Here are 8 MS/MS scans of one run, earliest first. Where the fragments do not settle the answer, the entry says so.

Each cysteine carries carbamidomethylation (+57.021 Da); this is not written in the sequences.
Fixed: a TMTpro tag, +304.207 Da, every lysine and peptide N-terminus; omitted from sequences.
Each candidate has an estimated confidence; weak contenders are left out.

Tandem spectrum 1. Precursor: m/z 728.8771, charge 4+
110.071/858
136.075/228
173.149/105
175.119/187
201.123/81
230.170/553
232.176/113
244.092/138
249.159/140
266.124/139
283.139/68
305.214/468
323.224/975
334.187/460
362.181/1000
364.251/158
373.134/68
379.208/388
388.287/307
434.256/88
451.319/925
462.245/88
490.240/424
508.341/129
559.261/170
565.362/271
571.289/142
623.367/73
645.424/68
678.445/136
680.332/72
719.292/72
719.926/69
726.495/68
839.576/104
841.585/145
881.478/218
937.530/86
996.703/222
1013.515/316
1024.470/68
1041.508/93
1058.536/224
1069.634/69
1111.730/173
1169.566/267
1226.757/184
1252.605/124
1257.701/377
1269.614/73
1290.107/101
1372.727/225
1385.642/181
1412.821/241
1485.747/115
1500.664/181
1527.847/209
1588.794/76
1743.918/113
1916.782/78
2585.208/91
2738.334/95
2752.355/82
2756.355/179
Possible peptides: {"Q[-17.0265]LHQSCQTDDGEDDLKK": "speculative, 25%", "QLHQ[-17.0265]SCQTDDGEDDLKK": "speculative, 25%", "QLHQSCQ[-17.0265]TDDGEDDLKK": "speculative, 20%"}
The site of the modification is ambiguous.
Peaks accounted for, assuming the first:
110.071/858 (immonium H)
136.075/228 (unassigned)
173.149/105 (unassigned)
175.119/187 (unassigned)
201.123/81 (unassigned)
230.170/553 (unassigned)
232.176/113 (unassigned)
244.092/138 (unassigned)
249.159/140 (unassigned)
266.124/139 (unassigned)
283.139/68 (unassigned)
305.214/468 (tag ion)
323.224/975 (unassigned)
334.187/460 (unassigned)
362.181/1000 (unassigned)
364.251/158 (unassigned)
373.134/68 (unassigned)
379.208/388 (int(LHQ))
388.287/307 (unassigned)
434.256/88 (unassigned)
451.319/925 (y1)
462.245/88 (unassigned)
490.240/424 (unassigned)
508.341/129 (unassigned)
559.261/170 (unassigned)
565.362/271 (unassigned)
571.289/142 (unassigned)
623.367/73 (unassigned)
645.424/68 (unassigned)
678.445/136 (unassigned)
680.332/72 (unassigned)
719.292/72 (unassigned)
719.926/69 (unassigned)
726.495/68 (unassigned)
839.576/104 (unassigned)
841.585/145 (unassigned)
881.478/218 (b5)
937.530/86 (unassigned)
996.703/222 (y3)
1013.515/316 (a6)
1024.470/68 (unassigned)
1041.508/93 (b6)
1058.536/224 (unassigned)
1069.634/69 (unassigned)
1111.730/173 (y4)
1169.566/267 (b7)
1226.757/184 (y5)
1252.605/124 (b8-H2O)
1257.701/377 (unassigned)
1269.614/73 (unassigned)
1290.107/101 (unassigned)
1372.727/225 (unassigned)
1385.642/181 (b9)
1412.821/241 (y7)
1485.747/115 (unassigned)
1500.664/181 (b10)
1527.847/209 (y8)
1588.794/76 (unassigned)
1743.918/113 (y10)
1916.782/78 (b14)
2585.208/91 (unassigned)
2738.334/95 (unassigned)
2752.355/82 (unassigned)
2756.355/179 (unassigned)

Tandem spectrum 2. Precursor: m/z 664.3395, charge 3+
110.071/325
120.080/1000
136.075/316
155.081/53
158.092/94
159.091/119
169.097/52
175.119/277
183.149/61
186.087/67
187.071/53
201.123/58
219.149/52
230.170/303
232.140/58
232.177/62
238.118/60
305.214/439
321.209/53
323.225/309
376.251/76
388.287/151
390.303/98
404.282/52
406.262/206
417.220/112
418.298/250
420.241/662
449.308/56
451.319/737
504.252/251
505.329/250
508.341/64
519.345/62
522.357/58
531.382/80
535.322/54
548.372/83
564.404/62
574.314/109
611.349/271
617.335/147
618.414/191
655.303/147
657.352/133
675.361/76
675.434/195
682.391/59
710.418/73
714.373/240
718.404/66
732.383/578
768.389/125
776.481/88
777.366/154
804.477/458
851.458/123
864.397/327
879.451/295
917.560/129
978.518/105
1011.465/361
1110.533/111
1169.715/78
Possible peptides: {"DPGTGFVFSCLSGQGR at M+2": "good, 90%"}
Modified residues: only the fixed ones | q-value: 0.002 | Residues the ladder does not order: P2-G3, G13-Q14
Peaks accounted for:
110.071/325 (unassigned)
120.080/1000 (immonium F)
136.075/316 (unassigned)
155.081/53 (int(PG))
158.092/94 (y1-NH3)
159.091/119 (unassigned)
169.097/52 (unassigned)
175.119/277 (y1)
183.149/61 (unassigned)
186.087/67 (int(GQ))
187.071/53 (unassigned)
201.123/58 (int(LS))
219.149/52 (unassigned)
230.170/303 (unassigned)
232.140/58 (y2)
232.177/62 (unassigned)
238.118/60 (unassigned)
305.214/439 (tag ion)
321.209/53 (unassigned)
323.225/309 (unassigned)
376.251/76 (unassigned)
388.287/151 (unassigned)
390.303/98 (unassigned)
404.282/52 (unassigned)
406.262/206 (unassigned)
417.220/112 (y4)
418.298/250 (unassigned)
420.241/662 (b1)
449.308/56 (unassigned)
451.319/737 (unassigned)
504.252/251 (y5)
505.329/250 (unassigned)
508.341/64 (unassigned)
519.345/62 (unassigned)
522.357/58 (unassigned)
531.382/80 (unassigned)
535.322/54 (unassigned)
548.372/83 (unassigned)
564.404/62 (unassigned)
574.314/109 (b3)
611.349/271 (unassigned)
617.335/147 (y6)
618.414/191 (unassigned)
655.303/147 (unassigned)
657.352/133 (b4-H2O)
675.361/76 (b4)
675.434/195 (unassigned)
682.391/59 (unassigned)
710.418/73 (unassigned)
714.373/240 (b5-H2O)
718.404/66 (unassigned)
732.383/578 (b5)
768.389/125 (unassigned)
776.481/88 (unassigned)
777.366/154 (y7)
804.477/458 (unassigned)
851.458/123 (a6)
864.397/327 (y8)
879.451/295 (b6)
917.560/129 (unassigned)
978.518/105 (b7)
1011.465/361 (y9)
1110.533/111 (y10)
1169.715/78 (unassigned)

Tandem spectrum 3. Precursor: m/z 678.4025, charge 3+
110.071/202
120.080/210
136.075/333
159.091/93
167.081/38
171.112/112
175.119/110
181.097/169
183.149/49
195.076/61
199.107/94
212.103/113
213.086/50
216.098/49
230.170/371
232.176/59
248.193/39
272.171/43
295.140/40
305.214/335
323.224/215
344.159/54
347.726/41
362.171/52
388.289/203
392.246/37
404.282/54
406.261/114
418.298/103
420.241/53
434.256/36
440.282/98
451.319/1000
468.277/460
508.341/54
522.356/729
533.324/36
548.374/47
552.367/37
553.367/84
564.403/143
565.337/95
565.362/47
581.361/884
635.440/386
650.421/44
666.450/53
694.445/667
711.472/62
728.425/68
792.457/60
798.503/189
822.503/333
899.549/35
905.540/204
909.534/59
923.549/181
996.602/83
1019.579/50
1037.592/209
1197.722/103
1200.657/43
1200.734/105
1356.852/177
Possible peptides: {"YLLQTNPTYLAK": "firm, 99%"}
Modified residues: only the fixed ones | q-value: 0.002 | Residues the ladder does not order: none
Peaks accounted for:
110.071/202 (unassigned)
120.080/210 (unassigned)
136.075/333 (immonium Y)
159.091/93 (unassigned)
167.081/38 (unassigned)
171.112/112 (int(PT-CO))
175.119/110 (unassigned)
181.097/169 (int(PT-H2O))
183.149/49 (unassigned)
195.076/61 (unassigned)
199.107/94 (int(PT))
212.103/113 (int(NP))
213.086/50 (unassigned)
216.098/49 (int(TN))
230.170/371 (unassigned)
232.176/59 (unassigned)
248.193/39 (unassigned)
272.171/43 (unassigned)
295.140/40 (unassigned)
305.214/335 (tag ion)
323.224/215 (unassigned)
344.159/54 (int(PTY-H2O))
347.726/41 (unassigned)
362.171/52 (int(PTY))
388.289/203 (unassigned)
392.246/37 (unassigned)
404.282/54 (unassigned)
406.261/114 (unassigned)
418.298/103 (unassigned)
420.241/53 (unassigned)
434.256/36 (unassigned)
440.282/98 (a1)
451.319/1000 (y1)
468.277/460 (b1)
508.341/54 (unassigned)
522.356/729 (y2)
533.324/36 (unassigned)
548.374/47 (unassigned)
552.367/37 (unassigned)
553.367/84 (a2)
564.403/143 (unassigned)
565.337/95 (unassigned)
565.362/47 (unassigned)
581.361/884 (b2)
635.440/386 (y3)
650.421/44 (unassigned)
666.450/53 (a3)
694.445/667 (b3)
711.472/62 (unassigned)
728.425/68 (unassigned)
792.457/60 (unassigned)
798.503/189 (y4)
822.503/333 (b4)
899.549/35 (y5)
905.540/204 (b5-H2O)
909.534/59 (unassigned)
923.549/181 (b5)
996.602/83 (y6)
1019.579/50 (b6-H2O)
1037.592/209 (b6)
1197.722/103 (unassigned)
1200.657/43 (unassigned)
1200.734/105 (unassigned)
1356.852/177 (unassigned)

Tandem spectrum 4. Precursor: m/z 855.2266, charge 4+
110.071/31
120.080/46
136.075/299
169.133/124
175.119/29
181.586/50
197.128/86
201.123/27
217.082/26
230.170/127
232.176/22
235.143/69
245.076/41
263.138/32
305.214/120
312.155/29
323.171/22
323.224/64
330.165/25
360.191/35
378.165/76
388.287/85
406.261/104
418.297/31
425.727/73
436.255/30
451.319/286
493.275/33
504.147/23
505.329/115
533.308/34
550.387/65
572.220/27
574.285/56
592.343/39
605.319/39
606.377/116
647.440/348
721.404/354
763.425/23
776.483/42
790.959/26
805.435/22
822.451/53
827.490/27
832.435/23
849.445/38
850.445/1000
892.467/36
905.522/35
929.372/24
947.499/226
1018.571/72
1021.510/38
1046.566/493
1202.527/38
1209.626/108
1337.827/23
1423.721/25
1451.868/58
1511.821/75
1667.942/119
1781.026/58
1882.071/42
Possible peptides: {"TVTDEPVYVDLTLSENKEEPVK": "firm, 99%"}
Modified residues: only the fixed ones | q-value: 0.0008 | Residues the ladder does not order: V9-D10
Peaks accounted for:
110.071/31 (unassigned)
120.080/46 (unassigned)
136.075/299 (immonium Y)
169.133/124 (int(PV-CO))
175.119/29 (unassigned)
181.586/50 (unassigned)
197.128/86 (int(PV))
201.123/27 (int(VT))
217.082/26 (int(TD))
230.170/127 (unassigned)
232.176/22 (unassigned)
235.143/69 (int(VY-CO))
245.076/41 (int(DE))
263.138/32 (int(VY))
305.214/120 (tag ion)
312.155/29 (int(DLT-H2O))
323.171/22 (unassigned)
323.224/64 (unassigned)
330.165/25 (int(DLT))
360.191/35 (int(PVY))
378.165/76 (int(YVD))
388.287/85 (unassigned)
406.261/104 (b1)
418.297/31 (unassigned)
425.727/73 (unassigned)
436.255/30 (unassigned)
451.319/286 (y1)
493.275/33 (unassigned)
504.147/23 (unassigned)
505.329/115 (b2)
533.308/34 (unassigned)
550.387/65 (y2)
572.220/27 (unassigned)
574.285/56 (int(PVYVD))
592.343/39 (unassigned)
605.319/39 (unassigned)
606.377/116 (b3)
647.440/348 (y3)
721.404/354 (b4)
763.425/23 (int(SENK))
776.483/42 (y4)
790.959/26 (y8(2+))
805.435/22 (int(ENKE))
822.451/53 (a5)
827.490/27 (unassigned)
832.435/23 (b5-H2O)
849.445/38 (unassigned)
850.445/1000 (b5)
892.467/36 (unassigned)
905.522/35 (y5)
929.372/24 (unassigned)
947.499/226 (b6)
1018.571/72 (a7)
1021.510/38 (unassigned)
1046.566/493 (b7)
1202.527/38 (unassigned)
1209.626/108 (b8)
1337.827/23 (y6)
1423.721/25 (b10)
1451.868/58 (y7)
1511.821/75 (unassigned)
1667.942/119 (y9)
1781.026/58 (y10)
1882.071/42 (y11)

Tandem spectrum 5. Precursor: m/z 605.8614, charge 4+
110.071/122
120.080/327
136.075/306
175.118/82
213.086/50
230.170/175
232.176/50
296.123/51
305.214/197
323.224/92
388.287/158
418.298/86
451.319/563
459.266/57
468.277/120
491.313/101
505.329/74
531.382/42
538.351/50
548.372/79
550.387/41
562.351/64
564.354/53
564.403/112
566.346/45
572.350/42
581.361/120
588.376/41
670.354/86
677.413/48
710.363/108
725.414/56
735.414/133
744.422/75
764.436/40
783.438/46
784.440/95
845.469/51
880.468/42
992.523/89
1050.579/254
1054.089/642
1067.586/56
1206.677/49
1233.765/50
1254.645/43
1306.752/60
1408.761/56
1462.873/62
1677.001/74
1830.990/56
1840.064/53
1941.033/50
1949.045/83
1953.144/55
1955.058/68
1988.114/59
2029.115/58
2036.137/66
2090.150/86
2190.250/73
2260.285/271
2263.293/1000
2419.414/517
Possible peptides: {"YLYTLVITDKEK plus a sodium ion in place of a proton (+21.982 Da), site not determined": "good, 90%"}
Peaks accounted for:
110.071/122 (unassigned)
120.080/327 (unassigned)
136.075/306 (immonium Y)
175.118/82 (unassigned)
213.086/50 (unassigned)
230.170/175 (unassigned)
232.176/50 (unassigned)
296.123/51 (unassigned)
305.214/197 (tag ion)
323.224/92 (unassigned)
388.287/158 (unassigned)
418.298/86 (unassigned)
451.319/563 (y1)
459.266/57 (unassigned)
468.277/120 (b1)
491.313/101 (unassigned)
505.329/74 (unassigned)
531.382/42 (unassigned)
538.351/50 (unassigned)
548.372/79 (unassigned)
550.387/41 (unassigned)
562.351/64 (y2-H2O)
564.354/53 (unassigned)
564.403/112 (unassigned)
566.346/45 (unassigned)
572.350/42 (unassigned)
581.361/120 (b2)
588.376/41 (unassigned)
670.354/86 (unassigned)
677.413/48 (unassigned)
710.363/108 (unassigned)
725.414/56 (unassigned)
735.414/133 (unassigned)
744.422/75 (b3)
764.436/40 (unassigned)
783.438/46 (unassigned)
784.440/95 (unassigned)
845.469/51 (b4)
880.468/42 (unassigned)
992.523/89 (unassigned)
1050.579/254 (unassigned)
1054.089/642 (unassigned)
1067.586/56 (unassigned)
1206.677/49 (unassigned)
1233.765/50 (unassigned)
1254.645/43 (unassigned)
1306.752/60 (unassigned)
1408.761/56 (b9)
1462.873/62 (y7)
1677.001/74 (y9)
1830.990/56 (unassigned)
1840.064/53 (y10)
1941.033/50 (unassigned)
1949.045/83 (unassigned)
1953.144/55 (y11)
1955.058/68 (unassigned)
1988.114/59 (unassigned)
2029.115/58 (unassigned)
2036.137/66 (unassigned)
2090.150/86 (unassigned)
2190.250/73 (unassigned)
2260.285/271 (unassigned)
2263.293/1000 (unassigned)
2419.414/517 (unassigned)

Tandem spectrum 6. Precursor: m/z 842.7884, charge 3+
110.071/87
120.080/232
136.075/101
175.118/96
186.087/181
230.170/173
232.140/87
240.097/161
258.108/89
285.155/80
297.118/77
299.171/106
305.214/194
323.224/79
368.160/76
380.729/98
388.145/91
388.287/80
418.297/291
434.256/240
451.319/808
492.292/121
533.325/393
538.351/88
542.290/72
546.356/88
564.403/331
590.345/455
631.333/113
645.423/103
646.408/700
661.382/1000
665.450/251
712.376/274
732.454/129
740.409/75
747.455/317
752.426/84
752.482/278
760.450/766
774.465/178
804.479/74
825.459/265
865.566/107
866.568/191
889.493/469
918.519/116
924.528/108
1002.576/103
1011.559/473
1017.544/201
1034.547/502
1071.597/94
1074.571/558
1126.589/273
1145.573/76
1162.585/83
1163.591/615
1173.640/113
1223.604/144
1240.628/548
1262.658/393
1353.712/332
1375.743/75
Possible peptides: {"LGDAVEQGVINN[+0.9840]SVLGYFIGR": "firm, 98%"}
Modified residues: deamidation on N12 | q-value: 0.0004 | Residues the ladder does not order: G2-D3, G16-Y17, F18-I19
Peaks accounted for:
110.071/87 (unassigned)
120.080/232 (immonium F)
136.075/101 (immonium Y)
175.118/96 (y1)
186.087/181 (int(QG))
230.170/173 (unassigned)
232.140/87 (y2)
240.097/161 (int(EQ-H2O))
258.108/89 (int(EQ))
285.155/80 (int(QGV))
297.118/77 (unassigned)
299.171/106 (unassigned)
305.214/194 (tag ion)
323.224/79 (unassigned)
368.160/76 (int(GYF))
380.729/98 (unassigned)
388.145/91 (unassigned)
388.287/80 (unassigned)
418.297/291 (b1)
434.256/240 (unassigned)
451.319/808 (unassigned)
492.292/121 (y4)
533.325/393 (unassigned)
538.351/88 (unassigned)
542.290/72 (unassigned)
546.356/88 (unassigned)
564.403/331 (unassigned)
590.345/455 (b3)
631.333/113 (unassigned)
645.423/103 (unassigned)
646.408/700 (unassigned)
661.382/1000 (b4)
665.450/251 (unassigned)
712.376/274 (y6)
732.454/129 (a5)
740.409/75 (unassigned)
747.455/317 (unassigned)
752.426/84 (unassigned)
752.482/278 (unassigned)
760.450/766 (b5)
774.465/178 (unassigned)
804.479/74 (unassigned)
825.459/265 (y7)
865.566/107 (unassigned)
866.568/191 (unassigned)
889.493/469 (b6)
918.519/116 (unassigned)
924.528/108 (y8)
1002.576/103 (unassigned)
1011.559/473 (y9)
1017.544/201 (b7)
1034.547/502 (unassigned)
1071.597/94 (unassigned)
1074.571/558 (b8)
1126.589/273 (y10)
1145.573/76 (unassigned)
1162.585/83 (unassigned)
1163.591/615 (unassigned)
1173.640/113 (b9)
1223.604/144 (y11-NH3)
1240.628/548 (y11)
1262.658/393 (unassigned)
1353.712/332 (y12)
1375.743/75 (unassigned)

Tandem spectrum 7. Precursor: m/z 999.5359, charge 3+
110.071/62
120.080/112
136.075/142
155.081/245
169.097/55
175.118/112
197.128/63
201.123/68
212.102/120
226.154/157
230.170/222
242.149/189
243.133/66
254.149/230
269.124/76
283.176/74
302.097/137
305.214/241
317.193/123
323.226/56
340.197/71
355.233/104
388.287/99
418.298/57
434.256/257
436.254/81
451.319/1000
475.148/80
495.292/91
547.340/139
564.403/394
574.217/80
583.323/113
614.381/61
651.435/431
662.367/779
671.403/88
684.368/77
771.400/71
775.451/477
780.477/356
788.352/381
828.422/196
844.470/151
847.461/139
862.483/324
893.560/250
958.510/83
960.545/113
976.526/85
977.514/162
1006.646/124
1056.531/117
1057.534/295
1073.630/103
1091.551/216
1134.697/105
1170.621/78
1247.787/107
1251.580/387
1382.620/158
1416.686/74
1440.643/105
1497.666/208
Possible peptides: {"ELDLSNN[+0.9840]CMGGPGVLQLLESLK": "good, 85%", "ELDLSN[+0.9840]NCMGGPGVLQLLESLK": "speculative, 10%"}
The site of the modification is ambiguous.
Modified residues: deamidation on N7 | Residues the ladder does not order: G10-V14
Peaks accounted for, assuming the first:
110.071/62 (unassigned)
120.080/112 (unassigned)
136.075/142 (unassigned)
155.081/245 (int(GP))
169.097/55 (unassigned)
175.118/112 (unassigned)
197.128/63 (unassigned)
201.123/68 (int(LS))
212.102/120 (int(GGP))
226.154/157 (unassigned)
230.170/222 (unassigned)
242.149/189 (int(LQ))
243.133/66 (int(LE))
254.149/230 (int(PGV))
269.124/76 (int(GGPG))
283.176/74 (unassigned)
302.097/137 (unassigned)
305.214/241 (tag ion)
317.193/123 (unassigned)
323.226/56 (unassigned)
340.197/71 (unassigned)
355.233/104 (int(LQL))
388.287/99 (unassigned)
418.298/57 (unassigned)
434.256/257 (b1)
436.254/81 (unassigned)
451.319/1000 (y1)
475.148/80 (unassigned)
495.292/91 (int(PGVLQ))
547.340/139 (b2)
564.403/394 (y2)
574.217/80 (unassigned)
583.323/113 (unassigned)
614.381/61 (unassigned)
651.435/431 (y3)
662.367/779 (b3)
671.403/88 (unassigned)
684.368/77 (unassigned)
771.400/71 (unassigned)
775.451/477 (b4)
780.477/356 (y4)
788.352/381 (unassigned)
828.422/196 (unassigned)
844.470/151 (b5-H2O)
847.461/139 (unassigned)
862.483/324 (b5)
893.560/250 (y5)
958.510/83 (b6-H2O)
960.545/113 (unassigned)
976.526/85 (b6)
977.514/162 (unassigned)
1006.646/124 (y6)
1056.531/117 (unassigned)
1057.534/295 (unassigned)
1073.630/103 (unassigned)
1091.551/216 (b7)
1134.697/105 (y7)
1170.621/78 (unassigned)
1247.787/107 (y8)
1251.580/387 (b8)
1382.620/158 (b9)
1416.686/74 (unassigned)
1440.643/105 (unassigned)
1497.666/208 (unassigned)

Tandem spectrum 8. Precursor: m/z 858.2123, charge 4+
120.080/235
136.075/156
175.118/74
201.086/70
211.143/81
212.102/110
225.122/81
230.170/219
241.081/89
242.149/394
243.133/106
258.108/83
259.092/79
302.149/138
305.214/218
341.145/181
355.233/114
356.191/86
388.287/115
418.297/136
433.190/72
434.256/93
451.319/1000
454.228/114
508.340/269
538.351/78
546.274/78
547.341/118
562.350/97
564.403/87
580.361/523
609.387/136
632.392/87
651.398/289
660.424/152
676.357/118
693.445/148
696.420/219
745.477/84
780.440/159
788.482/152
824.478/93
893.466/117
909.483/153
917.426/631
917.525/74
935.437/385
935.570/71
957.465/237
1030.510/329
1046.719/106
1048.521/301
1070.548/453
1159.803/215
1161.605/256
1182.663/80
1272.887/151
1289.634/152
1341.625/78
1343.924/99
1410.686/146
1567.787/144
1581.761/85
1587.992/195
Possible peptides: {"NAGENGSLLVAAPFGMLSTISTAVQSTGK": "good, 90%"}
Modified residues: only the fixed ones | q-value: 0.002 | Residues the ladder does not order: N1-E4, N5-I20, S21-V24
Peaks accounted for:
120.080/235 (immonium F)
136.075/156 (unassigned)
175.118/74 (unassigned)
201.086/70 (unassigned)
211.143/81 (unassigned)
212.102/110 (unassigned)
225.122/81 (unassigned)
230.170/219 (unassigned)
241.081/89 (unassigned)
242.149/394 (int(VAA))
243.133/106 (unassigned)
258.108/83 (int(AGE))
259.092/79 (unassigned)
302.149/138 (int(PFG))
305.214/218 (tag ion)
341.145/181 (unassigned)
355.233/114 (int(LVAA))
356.191/86 (unassigned)
388.287/115 (unassigned)
418.297/136 (unassigned)
433.190/72 (int(PFGM))
434.256/93 (unassigned)
451.319/1000 (y1)
454.228/114 (unassigned)
508.340/269 (y2)
538.351/78 (unassigned)
546.274/78 (int(PFGML))
547.341/118 (unassigned)
562.350/97 (unassigned)
564.403/87 (unassigned)
580.361/523 (unassigned)
609.387/136 (y3)
632.392/87 (unassigned)
651.398/289 (unassigned)
660.424/152 (unassigned)
676.357/118 (b4)
693.445/148 (unassigned)
696.420/219 (y4)
745.477/84 (unassigned)
780.440/159 (unassigned)
788.482/152 (unassigned)
824.478/93 (y5)
893.466/117 (unassigned)
909.483/153 (unassigned)
917.426/631 (b7-NH3)
917.525/74 (unassigned)
935.437/385 (unassigned)
935.570/71 (unassigned)
957.465/237 (unassigned)
1030.510/329 (b8-NH3)
1046.719/106 (unassigned)
1048.521/301 (unassigned)
1070.548/453 (unassigned)
1159.803/215 (unassigned)
1161.605/256 (unassigned)
1182.663/80 (y9)
1272.887/151 (unassigned)
1289.634/152 (unassigned)
1341.625/78 (unassigned)
1343.924/99 (unassigned)
1410.686/146 (unassigned)
1567.787/144 (unassigned)
1581.761/85 (unassigned)
1587.992/195 (unassigned)

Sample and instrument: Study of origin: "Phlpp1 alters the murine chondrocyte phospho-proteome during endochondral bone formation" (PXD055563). Species sampled: Mus musculus. Sample details: material: chondrocytes; extract: total protein (unenriched); fraction: 09. Proteolysis was carried out with trypsin. Acquisition instrument: Orbitrap Fusion Lumos.